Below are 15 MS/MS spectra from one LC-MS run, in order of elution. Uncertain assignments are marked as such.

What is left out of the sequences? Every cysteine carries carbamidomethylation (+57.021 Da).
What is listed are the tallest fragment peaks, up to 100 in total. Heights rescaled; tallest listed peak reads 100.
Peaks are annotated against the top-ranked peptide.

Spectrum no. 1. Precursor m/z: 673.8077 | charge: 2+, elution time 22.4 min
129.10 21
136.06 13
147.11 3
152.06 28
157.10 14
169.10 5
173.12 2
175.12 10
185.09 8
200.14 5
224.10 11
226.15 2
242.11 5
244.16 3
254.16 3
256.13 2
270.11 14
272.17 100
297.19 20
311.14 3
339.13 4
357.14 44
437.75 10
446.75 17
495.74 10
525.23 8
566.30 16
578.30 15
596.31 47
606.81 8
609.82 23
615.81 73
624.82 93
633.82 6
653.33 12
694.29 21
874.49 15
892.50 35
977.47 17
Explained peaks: 175.12 is y(1) +R, 272.17 is y(2) +P, 694.29 is y(6), 495.74 is y(9)^2 +PAK, 185.09 is b(2) +SP, 242.11 is b(3) +G, 357.14 is b(4) +D, 525.23 is b(6) +PA, 653.33 is b(7) +K, 254.16 is y(2)-18, 596.31 is y(6)-98, 892.50 is y(9)-98, 446.75 is y(9)-98^2, 224.10 is b(3)-18, 339.13 is b(4)-18, 977.47 is b(11)-98, 157.10 is a(2), 624.82 is parent-98^2, 169.10 is PA internal, 200.14 is AK internal, 226.15 is KP internal, 256.13 is PAS internal, 270.11 is PGD internal, 297.19 is PAK internal
Best hit: SPGDPAKPASS(ph)PR
Certainty: good, 95%

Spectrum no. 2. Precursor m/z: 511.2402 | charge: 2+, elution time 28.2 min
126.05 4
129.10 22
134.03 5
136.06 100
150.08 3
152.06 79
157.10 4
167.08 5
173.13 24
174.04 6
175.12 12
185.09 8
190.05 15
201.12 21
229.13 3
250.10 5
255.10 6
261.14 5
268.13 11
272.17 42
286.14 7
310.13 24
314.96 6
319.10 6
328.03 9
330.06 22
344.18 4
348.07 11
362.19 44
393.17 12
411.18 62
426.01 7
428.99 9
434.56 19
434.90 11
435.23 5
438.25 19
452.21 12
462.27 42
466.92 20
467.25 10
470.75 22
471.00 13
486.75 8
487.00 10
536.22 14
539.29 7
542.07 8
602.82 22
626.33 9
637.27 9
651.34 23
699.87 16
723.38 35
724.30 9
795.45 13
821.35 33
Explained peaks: 175.12 is y(1) +R, 272.17 is y(2) +P, 536.22 is y(4) +PS(ph), 637.27 is y(5) +T, 724.30 is y(6) +S, 821.35 is y(7) +P, 411.18 is y(7)^2, 201.12 is b(2) +VT, 438.25 is y(4)-98, 539.29 is y(5)-98, 310.13 is y(5)-18^2, 626.33 is y(6)-98, 723.38 is y(7)-98, 362.19 is y(7)-98^2, 173.13 is a(2), 268.13 is TPS-18 internal, 286.14 is TPS internal
Best hit: VTPSTPS(ph)PR
Certainty: firm, 99%

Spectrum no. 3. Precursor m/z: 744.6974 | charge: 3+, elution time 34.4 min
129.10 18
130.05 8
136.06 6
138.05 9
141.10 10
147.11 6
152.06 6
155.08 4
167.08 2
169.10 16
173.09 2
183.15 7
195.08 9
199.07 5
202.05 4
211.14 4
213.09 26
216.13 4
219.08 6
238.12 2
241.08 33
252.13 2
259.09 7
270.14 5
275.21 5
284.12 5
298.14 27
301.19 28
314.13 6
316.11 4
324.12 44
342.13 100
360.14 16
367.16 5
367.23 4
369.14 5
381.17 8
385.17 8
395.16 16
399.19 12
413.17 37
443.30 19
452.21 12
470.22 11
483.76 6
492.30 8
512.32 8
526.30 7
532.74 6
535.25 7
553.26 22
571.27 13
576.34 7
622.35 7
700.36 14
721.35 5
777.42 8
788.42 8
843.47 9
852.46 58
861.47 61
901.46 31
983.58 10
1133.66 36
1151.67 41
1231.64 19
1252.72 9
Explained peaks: 147.11 is y(1) +K, 275.21 is y(2) +K, 443.30 is y(4) +PA, 983.58 is y(9), 492.30 is y(9)^2, 1151.67 is y(11) +PA, 576.34 is y(11)^2, 1252.72 is y(12) +T, 901.46 is y(17)^2, 130.05 is b(1) +(ac)-S, 259.09 is b(2) +E, 360.14 is b(3) +T, 129.10 is y(1)-18, 512.32 is y(5)-18, 1133.66 is y(11)-18, 852.46 is y(17)-98^2, 241.08 is b(2)-18, 342.13 is b(3)-18, 413.17 is b(4)-18, 141.10 is AP-28 internal, 155.08 is TA-18 internal, 169.10 is AP internal, 173.09 is TA internal, 216.13 is KS internal, 252.13 is TAP-18 internal, 270.14 is TAP internal, 298.14 is PAE internal, 399.19 is ETAP internal, 622.35 is PAPVEK internal
Best hit: (ac)-SETAPAET(ph)ATPAPVEKSPAKK
Certainty: tentative, 60%
Other contenders: (ac)-SETAPAETAT(ph)PAPVEKSPAKK (speculative, 35%)
The site of the modification is ambiguous.

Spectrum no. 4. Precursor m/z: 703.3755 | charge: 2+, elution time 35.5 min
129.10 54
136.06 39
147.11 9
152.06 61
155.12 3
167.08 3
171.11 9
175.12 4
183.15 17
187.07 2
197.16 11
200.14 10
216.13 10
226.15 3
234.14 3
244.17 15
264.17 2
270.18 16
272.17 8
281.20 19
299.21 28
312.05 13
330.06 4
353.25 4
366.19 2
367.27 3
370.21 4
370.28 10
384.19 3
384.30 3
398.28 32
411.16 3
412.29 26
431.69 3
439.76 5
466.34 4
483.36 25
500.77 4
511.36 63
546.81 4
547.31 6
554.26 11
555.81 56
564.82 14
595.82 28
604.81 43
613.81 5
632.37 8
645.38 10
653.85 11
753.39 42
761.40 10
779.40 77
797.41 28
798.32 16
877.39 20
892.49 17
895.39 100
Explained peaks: 147.11 is y(1) +K, 244.17 is y(2) +P, 411.16 is y(3) +S(ph), 895.39 is y(9), 200.14 is b(2) +KA, 299.21 is b(3) +V, 398.28 is b(4) +V, 511.36 is b(5) +L, 129.10 is y(1)-18, 226.15 is y(2)-18, 797.41 is y(9)-98, 877.39 is y(9)-18, 281.20 is b(3)-18, 370.28 is a(4), 483.36 is a(5), 270.18 is AVV internal, 384.19 is PGGTA internal
Best hit: KAVVLPGGTATS(ph)PK
Certainty: fair, 70%
Other contenders: KAVVLPGGT(ph)ATSPK (speculative, 15%); KAVVLPGGTAT(ph)SPK (speculative, 10%)
The site of the modification is ambiguous.

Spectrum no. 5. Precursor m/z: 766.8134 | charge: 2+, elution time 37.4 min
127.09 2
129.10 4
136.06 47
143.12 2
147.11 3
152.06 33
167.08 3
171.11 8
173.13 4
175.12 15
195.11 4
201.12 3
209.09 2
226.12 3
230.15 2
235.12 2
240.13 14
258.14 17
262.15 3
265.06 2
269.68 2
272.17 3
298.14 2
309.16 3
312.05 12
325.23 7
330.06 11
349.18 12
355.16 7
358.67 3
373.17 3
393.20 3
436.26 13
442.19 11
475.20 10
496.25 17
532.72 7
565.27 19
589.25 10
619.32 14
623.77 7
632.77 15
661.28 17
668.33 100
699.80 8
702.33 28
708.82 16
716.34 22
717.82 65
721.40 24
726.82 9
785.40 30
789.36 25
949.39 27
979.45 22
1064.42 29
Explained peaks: 175.12 is y(1) +R, 262.15 is y(2) +S, 349.18 is y(3) +S, 496.25 is y(4) +F, 171.11 is b(2) +LG, 258.14 is b(3) +S, 565.27 is y(5)-98, 702.33 is y(6)-98, 789.36 is y(7)-98, 949.39 is y(8)-98, 475.20 is y(8)-98^2, 1064.42 is y(9)-98, 532.72 is y(9)-98^2, 589.25 is y(10)-98^2, 632.77 is y(11)-98^2, 661.28 is y(12)-98^2, 240.13 is b(3)-18, 143.12 is a(2), 230.15 is a(3), 717.82 is parent-98^2, 173.13 is SL-28 internal, 201.12 is SL internal, 373.17 is GSLD internal
Best hit: LGSLDCSHS(ph)FSSR
Certainty: firm, 98%

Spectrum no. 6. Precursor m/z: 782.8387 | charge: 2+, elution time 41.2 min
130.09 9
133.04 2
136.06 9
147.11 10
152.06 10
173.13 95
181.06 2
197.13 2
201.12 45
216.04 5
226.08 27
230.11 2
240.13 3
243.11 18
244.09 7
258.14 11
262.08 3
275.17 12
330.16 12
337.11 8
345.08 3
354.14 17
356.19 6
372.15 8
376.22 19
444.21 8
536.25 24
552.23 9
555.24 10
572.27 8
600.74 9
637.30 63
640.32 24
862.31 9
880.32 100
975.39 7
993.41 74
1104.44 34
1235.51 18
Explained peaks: 147.11 is y(1) +K, 275.17 is y(2) +Q, 376.22 is y(3) +T, 536.25 is y(4) +C, 637.30 is y(5) +T, 880.32 is y(6) +Y(ph), 993.41 is y(7) +L, 1235.51 is y(9) +NQ, 201.12 is b(2) +SL, 330.16 is b(3) +E, 444.21 is b(4) +N, 572.27 is b(5) +Q, 130.09 is y(1)-17, 258.14 is y(2)-17, 862.31 is y(6)-18, 975.39 is y(7)-18, 1104.44 is y(8)-17, 552.23 is y(8)-18^2, 555.24 is b(5)-17, 173.13 is a(2), 226.08 is EN-18 internal, 230.11 is TQ internal, 243.11 is NQ internal, 244.09 is EN internal, 262.08 is TC internal, 345.08 is Y(ph)T internal, 354.14 is ENQ-18 internal, 356.19 is NQL internal, 372.15 is ENQ internal, 133.04 is imm(C(cam)), 216.04 is imm(Y(ph))
Best hit: SLENQLY(ph)TCTQK
Certainty: firm, 99%

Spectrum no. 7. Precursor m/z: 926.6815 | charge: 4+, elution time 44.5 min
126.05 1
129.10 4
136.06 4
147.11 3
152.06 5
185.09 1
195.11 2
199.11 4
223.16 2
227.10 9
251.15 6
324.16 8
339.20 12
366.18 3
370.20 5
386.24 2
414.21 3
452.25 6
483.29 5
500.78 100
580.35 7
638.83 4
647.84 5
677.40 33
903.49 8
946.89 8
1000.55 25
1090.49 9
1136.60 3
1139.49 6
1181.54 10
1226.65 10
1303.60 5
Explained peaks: 147.11 is y(1) +K, 386.24 is y(4) +PAA, 483.29 is y(5) +P, 580.35 is y(6) +P, 677.40 is y(7) +P, 339.20 is y(7)^2, 903.49 is y(9) +PE, 452.25 is y(9)^2, 1000.55 is y(10) +P, 500.78 is y(10)^2, 1226.65 is y(12) +PE, 251.15 is b(2) +HL, 1136.60 is b(11), 647.84 is b(13)^2 +SA, 129.10 is y(1)-18, 370.20 is b(3)-18, 638.83 is b(13)-18^2, 1090.49 is b(24)-18^2, 1303.60 is b(28)-98^2, 223.16 is a(2), 185.09 is SP internal, 195.11 is PP internal, 199.11 is PE-28 internal, 227.10 is PE internal, 324.16 is PEP internal
Best hit: HLHSPGGLSLHSAPSSDSDSGGGGLS(ph)PEPPEPPPPAAK
Certainty: speculative, 15%
Other contenders: HLHS(ph)PGGLSLHSAPSSDSDSGGGGLSPEPPEPPPPAAK (speculative, 15%); HLHSPGGLSLHS(ph)APSSDSDSGGGGLSPEPPEPPPPAAK (speculative, 10%); HLHSPGGLSLHSAPSSDS(ph)DSGGGGLSPEPPEPPPPAAK (speculative, 10%)
The site of the modification is ambiguous.

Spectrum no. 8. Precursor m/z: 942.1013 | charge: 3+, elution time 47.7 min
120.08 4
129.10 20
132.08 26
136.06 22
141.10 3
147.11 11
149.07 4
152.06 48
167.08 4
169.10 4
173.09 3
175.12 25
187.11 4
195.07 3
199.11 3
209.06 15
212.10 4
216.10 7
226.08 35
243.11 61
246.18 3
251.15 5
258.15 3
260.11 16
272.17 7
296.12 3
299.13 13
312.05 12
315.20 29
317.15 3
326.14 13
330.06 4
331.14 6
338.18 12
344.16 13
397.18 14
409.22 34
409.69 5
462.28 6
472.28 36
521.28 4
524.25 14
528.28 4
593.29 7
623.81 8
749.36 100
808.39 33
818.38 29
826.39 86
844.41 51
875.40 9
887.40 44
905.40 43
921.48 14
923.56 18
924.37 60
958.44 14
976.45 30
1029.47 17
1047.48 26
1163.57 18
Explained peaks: 175.12 is y(1) +R, 338.18 is y(2) +Y, 409.22 is y(3) +A, 524.25 is y(4) +D, 749.36 is y(6) +PQ, 243.11 is b(2) +NQ, 344.16 is b(3) +T, 528.28 is b(5) +AL, 818.38 is y(7)-98, 409.69 is y(7)-98^2, 905.40 is y(8)-98, 976.45 is y(9)-98, 1047.48 is y(10)-98, 226.08 is b(2)-17, 326.14 is b(3)-18, 397.18 is b(4)-18, 623.81 is b(12)-18^2, 1029.47 is b(20)-18^2, 169.10 is VS-18 internal, 173.09 is TA internal, 187.11 is VS internal, 216.10 is SQ internal, 251.15 is LH internal, 299.13 is SQT-18 internal, 317.15 is SQT internal
Best hit: NQTALDALHAQTVSQTAASS(ph)PQDAYR
Certainty: firm, 99%

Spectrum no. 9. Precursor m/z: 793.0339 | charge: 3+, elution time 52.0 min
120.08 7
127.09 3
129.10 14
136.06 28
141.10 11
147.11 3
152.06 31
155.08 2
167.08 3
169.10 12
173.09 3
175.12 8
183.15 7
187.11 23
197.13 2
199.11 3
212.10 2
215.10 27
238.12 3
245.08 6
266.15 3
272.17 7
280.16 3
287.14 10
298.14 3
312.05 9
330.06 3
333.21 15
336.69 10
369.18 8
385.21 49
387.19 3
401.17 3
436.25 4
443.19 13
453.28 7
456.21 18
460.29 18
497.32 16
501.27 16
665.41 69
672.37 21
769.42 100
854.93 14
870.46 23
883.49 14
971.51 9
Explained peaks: 175.12 is y(1) +R, 460.29 is y(4) +ALT, 672.37 is y(6) +PD, 336.69 is y(6)^2, 769.42 is y(7) +P, 385.21 is y(7)^2, 870.46 is y(8) +T, 971.51 is y(9) +T, 215.10 is b(2) +DV, 387.19 is b(4) +AT, 854.93 is y(16)-98^2, 369.18 is b(4)-18, 456.21 is b(5)-18, 187.11 is a(2), 155.08 is AT-18 internal, 173.09 is AT internal, 199.11 is PT internal
Best hit: DVATSPIS(ph)PTENNTTPPDALTR
Certainty: tentative, 60%
Other contenders: DVATS(ph)PISPTENNTTPPDALTR (speculative, 25%)
The site of the modification is ambiguous.

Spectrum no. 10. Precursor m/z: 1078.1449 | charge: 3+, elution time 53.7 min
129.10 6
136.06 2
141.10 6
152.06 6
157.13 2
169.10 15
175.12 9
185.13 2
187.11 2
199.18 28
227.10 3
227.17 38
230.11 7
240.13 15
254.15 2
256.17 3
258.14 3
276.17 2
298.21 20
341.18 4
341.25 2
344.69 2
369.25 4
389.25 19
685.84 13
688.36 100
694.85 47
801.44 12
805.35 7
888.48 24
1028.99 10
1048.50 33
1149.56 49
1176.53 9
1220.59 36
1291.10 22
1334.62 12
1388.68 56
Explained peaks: 175.12 is y(1) +R, 276.17 is y(2) +T, 389.25 is y(3) +L, 688.36 is y(6) +PSD, 344.69 is y(6)^2, 801.44 is y(7) +L, 888.48 is y(8) +S, 1048.50 is y(9) +C, 1149.56 is y(10) +T, 1220.59 is y(11) +A, 1388.68 is y(13) +PA, 694.85 is y(13)^2, 1176.53 is y(21)^2, 227.17 is b(2) +LL, 298.21 is b(3) +A, 369.25 is b(4) +A, 685.84 is y(13)-18^2, 199.18 is a(2), 341.25 is a(4), 141.10 is PA-28 internal, 157.13 is LA-28 internal, 169.10 is PA internal, 185.13 is LA internal, 227.10 is PE internal, 230.11 is AAS internal, 240.13 is PAA internal, 256.17 is LAA internal, 341.18 is PAAT internal
Best hit: LLAASGSNS(ph)PTRSES(ph)PEPAATCSLPSDLTR
Certainty: tentative, 40%
Other contenders: LLAAS(ph)GSNSPTRSES(ph)PEPAATCSLPSDLTR (speculative, 15%); LLAASGS(ph)NSPTRSES(ph)PEPAATCSLPSDLTR (speculative, 10%); LLAASGSNS(ph)PTRS(ph)ESPEPAATCSLPSDLTR (speculative, 5%)
The site of the modification is ambiguous.

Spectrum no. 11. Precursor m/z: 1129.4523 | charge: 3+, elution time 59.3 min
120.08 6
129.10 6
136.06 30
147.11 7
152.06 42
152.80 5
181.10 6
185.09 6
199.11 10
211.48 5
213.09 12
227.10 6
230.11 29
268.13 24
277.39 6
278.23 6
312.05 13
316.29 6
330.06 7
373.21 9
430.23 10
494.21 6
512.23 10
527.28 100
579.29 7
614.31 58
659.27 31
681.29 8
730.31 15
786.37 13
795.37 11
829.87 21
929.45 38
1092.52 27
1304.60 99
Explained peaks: 147.11 is y(1) +K, 373.21 is y(3) +PE, 430.23 is y(4) +G, 527.28 is y(5) +P, 614.31 is y(6) +S, 929.45 is y(9) +SLD, 1092.52 is y(10) +Y, 1304.60 is y(12) +PD, 795.37 is y(15)^2 +PTS, 129.10 is y(1)-18, 786.37 is y(15)-18^2, 829.87 is y(16)-98^2, 512.23 is b(5)-98, 659.27 is b(6)-98, 730.31 is b(7)-98, 181.10 is PT-18 internal, 185.09 is SP internal, 199.11 is PT internal, 213.09 is PD internal, 227.10 is PE internal
Best hit: ALS(ph)EEM(ox)ADTLEEGSAS(ph)PTSPDYSLDSPGPEK
Certainty: speculative, 35%
Other contenders: ALS(ph)EEM(ox)ADTLEEGSASPTS(ph)PDYSLDSPGPEK (speculative, 30%)
The site of the modification is ambiguous.

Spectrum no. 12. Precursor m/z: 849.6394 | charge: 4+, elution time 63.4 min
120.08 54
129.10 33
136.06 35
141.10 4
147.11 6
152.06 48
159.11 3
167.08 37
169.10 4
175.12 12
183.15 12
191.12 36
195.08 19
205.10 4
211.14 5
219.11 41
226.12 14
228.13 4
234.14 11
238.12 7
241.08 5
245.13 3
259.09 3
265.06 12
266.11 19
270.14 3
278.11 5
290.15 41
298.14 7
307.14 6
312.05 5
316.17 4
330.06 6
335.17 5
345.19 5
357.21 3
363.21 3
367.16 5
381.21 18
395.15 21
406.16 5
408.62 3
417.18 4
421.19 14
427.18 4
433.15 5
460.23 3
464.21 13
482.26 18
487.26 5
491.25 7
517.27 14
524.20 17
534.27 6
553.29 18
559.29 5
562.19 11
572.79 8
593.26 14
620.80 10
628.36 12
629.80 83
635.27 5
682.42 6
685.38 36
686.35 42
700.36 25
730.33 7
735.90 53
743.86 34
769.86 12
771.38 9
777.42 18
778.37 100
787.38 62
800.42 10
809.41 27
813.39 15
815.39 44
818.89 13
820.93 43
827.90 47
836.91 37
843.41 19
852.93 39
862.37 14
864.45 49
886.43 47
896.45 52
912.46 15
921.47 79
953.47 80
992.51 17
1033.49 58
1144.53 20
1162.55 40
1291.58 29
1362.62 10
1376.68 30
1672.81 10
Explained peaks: 147.11 is y(1) +K, 234.14 is y(2) +S, 381.21 is y(3) +F, 482.26 is y(4) +T, 553.29 is y(5) +A, 700.36 is y(6) +F, 815.39 is y(7) +D, 886.43 is y(8) +A, 1033.49 is y(9) +F, 1162.55 is y(10) +E, 1291.58 is y(11) +E, 1362.62 is y(12) +A, 730.33 is y(13)^2 +P, 862.37 is y(15)^2 +PS(ph), 491.25 is b(9)^2, 572.79 is b(10)^2 +Y, 629.80 is b(11)^2 +N, 686.35 is b(12)^2 +L, 743.86 is b(13)^2 +D, 787.38 is b(14)^2 +S, 1672.81 is b(15) +V, 836.91 is b(15)^2, 129.10 is y(1)-18, 363.21 is y(3)-18, 1144.53 is y(10)-18, 813.39 is y(15)-98^2, 620.80 is b(11)-18^2, 778.37 is b(14)-18^2, 827.90 is b(15)-18^2, 141.10 is PA-28 internal, 169.10 is PA internal, 183.15 is PL-28 internal, 191.12 is FA-28 internal, 211.14 is PL internal, 219.11 is FA internal, 228.13 is NL internal, 241.08 is EE-18 internal, 259.09 is EE internal, 265.06 is PS(ph) internal, 278.11 is YN internal, 298.14 is PAE internal, 406.16 is EEF internal, 433.15 is PS(ph)PA internal, 562.19 is PS(ph)PAE internal, 120.08 is imm(F)
Best hit: KPLSTHSTEYNLDSVPS(ph)PAEEFADFATFSK
Certainty: firm, 99%

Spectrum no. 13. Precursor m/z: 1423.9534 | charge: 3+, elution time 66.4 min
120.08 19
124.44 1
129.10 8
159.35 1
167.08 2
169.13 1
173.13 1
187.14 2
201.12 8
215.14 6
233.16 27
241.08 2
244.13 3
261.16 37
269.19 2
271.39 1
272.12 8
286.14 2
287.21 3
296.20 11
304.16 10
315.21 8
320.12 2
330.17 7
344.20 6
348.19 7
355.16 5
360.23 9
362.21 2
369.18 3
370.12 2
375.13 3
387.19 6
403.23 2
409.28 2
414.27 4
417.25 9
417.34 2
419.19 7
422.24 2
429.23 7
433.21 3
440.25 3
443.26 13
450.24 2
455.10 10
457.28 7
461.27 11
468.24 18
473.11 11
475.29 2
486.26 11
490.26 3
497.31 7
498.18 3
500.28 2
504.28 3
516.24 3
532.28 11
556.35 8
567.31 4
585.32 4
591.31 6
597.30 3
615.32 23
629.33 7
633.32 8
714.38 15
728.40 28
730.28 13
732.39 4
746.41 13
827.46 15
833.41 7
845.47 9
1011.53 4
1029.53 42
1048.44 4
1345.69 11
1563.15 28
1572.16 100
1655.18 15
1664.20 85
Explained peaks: 348.19 is y(3) +SNK, 490.26 is y(5) +AA, 591.31 is y(6) +T, 833.41 is y(8) +NQ, 1029.53 is y(10) +PV, 1345.69 is y(13) +GMK, 261.16 is b(2) +FI, 360.23 is b(3) +V, 461.27 is b(4) +T, 746.41 is b(7) +LDG, 845.47 is b(8) +V, 129.10 is y(1)-18, 244.13 is y(2)-17, 1011.53 is y(10)-18, 1664.20 is y(30)-98^2, 443.26 is b(4)-18, 556.35 is b(5)-18, 728.40 is b(7)-18, 827.46 is b(8)-18, 1572.16 is b(28)-98^2, 233.16 is a(2), 173.13 is VT-28 internal, 187.14 is TL-28 internal, 201.12 is VT internal, 215.14 is TL internal, 272.12 is DGV internal, 286.14 is LDG internal, 330.17 is TLD internal, 369.18 is DGVP internal, 429.23 is VTLD internal, 120.08 is imm(F)
Best hit: FIVTLDGVPSPPGYMS(ph)DQEEDMCFEGMKPVNQTAASNK
Certainty: fair, 70%
Other contenders: FIVTLDGVPS(ph)PPGYMSDQEEDMCFEGMKPVNQTAASNK (speculative, 15%)
The site of the modification is ambiguous.

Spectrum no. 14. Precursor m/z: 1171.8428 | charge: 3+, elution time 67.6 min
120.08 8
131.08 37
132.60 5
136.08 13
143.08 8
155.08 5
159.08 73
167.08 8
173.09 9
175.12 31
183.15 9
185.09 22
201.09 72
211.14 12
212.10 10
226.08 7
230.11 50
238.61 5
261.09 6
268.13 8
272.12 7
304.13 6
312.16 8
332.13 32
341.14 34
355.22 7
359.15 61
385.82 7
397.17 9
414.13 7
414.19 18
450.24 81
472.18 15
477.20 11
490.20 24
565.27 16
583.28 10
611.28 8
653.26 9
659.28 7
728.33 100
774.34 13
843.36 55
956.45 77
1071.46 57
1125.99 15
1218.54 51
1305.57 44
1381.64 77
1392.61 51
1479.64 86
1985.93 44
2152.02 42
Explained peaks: 175.12 is y(1) +R, 450.24 is y(3) +FQ, 565.27 is y(4) +D, 728.33 is y(5) +Y, 843.36 is y(6) +D, 956.45 is y(7) +L, 1071.46 is y(8) +D, 1218.54 is y(9) +F, 1305.57 is y(10) +S, 1392.61 is y(11) +S, 1479.64 is y(12) +S, 1125.99 is y(19)^2, 159.08 is b(2) +SA, 230.11 is b(3) +A, 359.15 is b(4) +E, 490.20 is b(5) +M, 653.26 is b(6) +Y, 212.10 is b(3)-18, 341.14 is b(4)-18, 472.18 is b(5)-18, 131.08 is a(2), 143.08 is AA internal, 167.08 is PS-18 internal, 173.09 is AE-28 internal, 183.15 is PL-28 internal, 185.09 is PS internal, 201.09 is AE internal, 211.14 is PL internal, 261.09 is EM internal, 272.12 is AAE internal, 332.13 is AEM internal, 120.08 is imm(F), 136.08 is imm(Y)
Best hit: SAAEMYGSVTEHPSPS(ph)PLLSSSFDLDYDFQR
Certainty: tentative, 55%
Other contenders: SAAEMYGSVTEHPS(ph)PSPLLSSSFDLDYDFQR (tentative, 40%)
The site of the modification is ambiguous.

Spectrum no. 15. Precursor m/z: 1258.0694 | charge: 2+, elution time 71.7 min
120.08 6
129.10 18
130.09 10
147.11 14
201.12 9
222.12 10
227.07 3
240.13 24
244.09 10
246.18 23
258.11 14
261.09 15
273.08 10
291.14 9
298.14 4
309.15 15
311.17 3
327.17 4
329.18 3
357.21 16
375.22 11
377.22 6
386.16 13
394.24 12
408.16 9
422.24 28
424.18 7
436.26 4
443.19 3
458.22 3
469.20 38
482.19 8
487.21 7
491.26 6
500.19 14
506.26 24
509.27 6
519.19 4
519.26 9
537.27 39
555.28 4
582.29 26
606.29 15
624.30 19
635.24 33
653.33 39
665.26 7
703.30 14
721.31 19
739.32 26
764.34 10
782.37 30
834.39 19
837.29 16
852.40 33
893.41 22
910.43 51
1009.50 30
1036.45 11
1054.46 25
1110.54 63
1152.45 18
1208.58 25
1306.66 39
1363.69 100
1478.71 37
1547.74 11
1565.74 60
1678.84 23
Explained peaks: 147.11 is y(1) +K, 246.18 is y(2) +V, 375.22 is y(3) +E, 506.26 is y(4) +M, 653.33 is y(5) +F, 782.37 is y(6) +E, 910.43 is y(7) +Q, 1009.50 is y(8) +V, 1110.54 is y(9) +T, 1306.66 is y(11) +PV, 1363.69 is y(12) +G, 1478.71 is y(13) +D, 1565.74 is y(14) +S, 1678.84 is y(15) +L, 240.13 is b(2) +(pyro)-QK, 327.17 is b(3) +S, 555.28 is b(5) +LD, 837.29 is b(7) +S(ph)D, 1152.45 is b(10) +LSD, 703.30 is b(13)^2 +GPV, 129.10 is y(1)-18, 130.09 is y(1)-17, 357.21 is y(3)-18, 893.41 is y(7)-17, 1547.74 is y(14)-18, 222.12 is b(2)-18, 309.15 is b(3)-18, 422.24 is b(4)-18, 537.27 is b(5)-18, 624.30 is b(6)-98, 739.32 is b(7)-98, 852.40 is b(8)-98, 1054.46 is b(10)-98, 201.12 is SL internal, 258.11 is QE internal, 261.09 is ME internal, 311.17 is TVQ-18 internal, 329.18 is TVQ internal, 408.16 is EFM internal, 458.22 is TVQE internal, 120.08 is imm(F)
Best hit: (pyro)-QKSLDS(ph)DLSDGPVTVQEFMEVK
Certainty: tentative, 55%
Other contenders: (pyro)-QKS(ph)LDSDLSDGPVTVQEFMEVK (tentative, 45%)
The site of the modification is ambiguous.

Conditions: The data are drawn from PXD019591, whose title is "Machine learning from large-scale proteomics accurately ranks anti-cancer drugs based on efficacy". Source organism: Homo sapiens. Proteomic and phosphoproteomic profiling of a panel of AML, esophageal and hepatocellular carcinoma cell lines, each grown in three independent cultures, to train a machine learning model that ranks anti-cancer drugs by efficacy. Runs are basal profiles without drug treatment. The sample: material: cancer cell line. The protein sample was treated with trypsin for digestion. For these measurements the instrument was Q Exactive Plus.